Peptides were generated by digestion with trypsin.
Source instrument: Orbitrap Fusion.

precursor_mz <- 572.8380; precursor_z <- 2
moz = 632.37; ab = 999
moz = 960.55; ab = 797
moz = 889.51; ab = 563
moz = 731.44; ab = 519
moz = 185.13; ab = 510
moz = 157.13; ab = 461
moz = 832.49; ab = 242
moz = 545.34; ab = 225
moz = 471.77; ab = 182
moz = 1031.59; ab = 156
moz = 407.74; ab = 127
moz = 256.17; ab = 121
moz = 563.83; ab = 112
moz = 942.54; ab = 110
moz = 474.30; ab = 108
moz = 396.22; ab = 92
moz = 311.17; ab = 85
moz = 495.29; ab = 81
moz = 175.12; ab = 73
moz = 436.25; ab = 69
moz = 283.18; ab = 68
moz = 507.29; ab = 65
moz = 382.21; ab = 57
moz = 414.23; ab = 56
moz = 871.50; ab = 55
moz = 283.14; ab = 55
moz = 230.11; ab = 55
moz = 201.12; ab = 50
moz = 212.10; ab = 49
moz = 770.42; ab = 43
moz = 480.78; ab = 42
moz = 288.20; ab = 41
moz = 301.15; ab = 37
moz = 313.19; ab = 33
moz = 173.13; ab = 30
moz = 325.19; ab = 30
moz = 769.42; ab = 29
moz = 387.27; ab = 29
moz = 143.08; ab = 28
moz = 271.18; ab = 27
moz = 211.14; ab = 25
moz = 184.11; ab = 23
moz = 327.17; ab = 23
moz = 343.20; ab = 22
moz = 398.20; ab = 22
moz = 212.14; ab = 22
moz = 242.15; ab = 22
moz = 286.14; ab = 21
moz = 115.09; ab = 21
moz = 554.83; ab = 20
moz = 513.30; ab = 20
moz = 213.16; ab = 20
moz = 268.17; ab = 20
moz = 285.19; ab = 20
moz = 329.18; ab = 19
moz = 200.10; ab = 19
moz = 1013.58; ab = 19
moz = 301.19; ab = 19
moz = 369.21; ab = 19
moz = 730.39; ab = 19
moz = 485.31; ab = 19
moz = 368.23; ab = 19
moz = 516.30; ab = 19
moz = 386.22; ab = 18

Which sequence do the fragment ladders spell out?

Precursor m/z 572.8380, charge 2+, neutral mass 1143.661 Da.

y ions in order from the C-terminus, measured from water plus a proton (19.018):
y1 175.12: +156.10 = R
y2 288.20: +113.08 = L/I
y3 387.27: +99.07 = V
y4 474.30: +87.03 = S
y5 545.34: +71.04 = A
y6 632.37: +87.03 = S
y7 731.44: +99.07 = V
y8 832.49: +101.05 = T
y9 889.51: +57.02 = G
y10 960.55: +71.04 = A
y11 1031.59: +71.04 = A
MH+ - last y ion: 113.08 = L/I

b-ion series, N-terminus onward, starting at 1.007 (a proton):
b2 185.13: +184.12 = a gap (could be A + L/I, in either order)
b3 256.17: +71.04 = A
b4 313.19: +57.02 = G
b5 414.23: +101.04 = T
b6 513.30: +99.07 = V

The matched peptide is LAAGTVSASVLR, calculated mass 1143.661 Da. The masses do not tell L from I, so that choice is not read from the ladders.

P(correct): 0.99
Interpreted peaks: 175.12 y1 +R, 288.20 y2 +L, 387.27 y3 +V, 474.30 y4 +S, 545.34 y5 +A, 632.37 y6 +S, 731.44 y7 +V, 832.49 y8 +T, 889.51 y9 +G, 960.55 y10 +A, 480.78 y10++, 1031.59 y11 +A, 516.30 y11++, 185.13 b2 +LA, 256.17 b3 +A, 313.19 b4 +G, 414.23 b5 +T, 513.30 b6 +V, 271.18 y2-NH3, 407.74 y8-H2O++, 871.50 y9-H2O, 436.25 y9-H2O++, 942.54 y10-H2O, 471.77 y10-H2O++, 1013.58 y11-H2O, 507.29 y11-H2O++, 396.22 b5-H2O, 495.29 b6-H2O, 157.13 a2, 285.19 a4, 485.31 a6, 563.83 precursor-H2O++, 115.09 int AA-CO, 143.08 int AA, 173.13 int TV-CO, 200.10 int AAG, 201.12 int TV, 212.10 int AGT-H2O, 213.16 int VL, 230.11 int AGT, 301.15 int AAGT, 329.18 int AGTV